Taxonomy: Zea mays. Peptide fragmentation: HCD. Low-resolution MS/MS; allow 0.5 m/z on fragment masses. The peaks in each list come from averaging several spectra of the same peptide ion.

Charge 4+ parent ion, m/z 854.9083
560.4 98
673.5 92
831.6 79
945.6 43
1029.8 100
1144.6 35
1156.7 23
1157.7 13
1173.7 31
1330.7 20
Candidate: HRPSSGSNSSFWTTNSGAPVWNNNSALTVGQR
ID confidence: 90%
Modifications: none
Explained intensity: 100%
Peak labels:
1029.8,b20^2+
560.4,y5
673.5,y6
831.6,y8
945.6,y9
1144.6,b11
1173.7,y11
1156.7,y11-NH3
1330.7,b12
1157.7,y11-NH3 iso1